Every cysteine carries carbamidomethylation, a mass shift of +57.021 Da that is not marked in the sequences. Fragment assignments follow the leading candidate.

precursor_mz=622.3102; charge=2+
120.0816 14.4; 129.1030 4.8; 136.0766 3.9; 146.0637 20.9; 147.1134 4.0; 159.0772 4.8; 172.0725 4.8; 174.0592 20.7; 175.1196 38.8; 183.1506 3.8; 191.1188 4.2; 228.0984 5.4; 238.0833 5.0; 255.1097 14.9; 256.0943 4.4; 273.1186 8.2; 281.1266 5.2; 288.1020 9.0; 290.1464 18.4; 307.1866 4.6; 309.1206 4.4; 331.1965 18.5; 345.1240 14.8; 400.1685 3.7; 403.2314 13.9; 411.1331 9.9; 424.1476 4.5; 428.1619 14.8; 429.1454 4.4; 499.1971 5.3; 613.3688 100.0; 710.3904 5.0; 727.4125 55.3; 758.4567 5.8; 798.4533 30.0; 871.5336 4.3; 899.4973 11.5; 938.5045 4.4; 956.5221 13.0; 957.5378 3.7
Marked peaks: y1 at 175.1196, y2 at 290.1464, y3 at 403.2314, y5 at 613.3688, y5²⁺ at 307.1866, y6 at 727.4125, y7 at 798.4533, y8 at 899.4973, y9 at 956.5221, b1 at 174.0592, b2 at 288.1020, b3 at 345.1240, y2-NH3 at 273.1186, y6-NH3 at 710.3904, y9-H2O at 938.5045, b4-H2O at 428.1619, b4-NH3 at 429.1454, b5-H2O at 499.1971, a1 at 146.0637, internal GT at 159.0772, internal NG at 172.0725
Peptide call: (ac)-MNGTANPLLDR [99%]
Modifications: acetylation on the N-terminus | Chemical formula: C51H86N16O18S | Calculated monoisotopic mass: 1242.6027 Da | Precursor mass error: +2.6 ppm | Bond coverage: 9 of 10 | Taxon: Homo sapiens | Observed mass: 1242.606 Da

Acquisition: The sample was obtained from Homo sapiens. Proteins were subjected to digestion with trypsin. MS2 fragmentation method: HCD.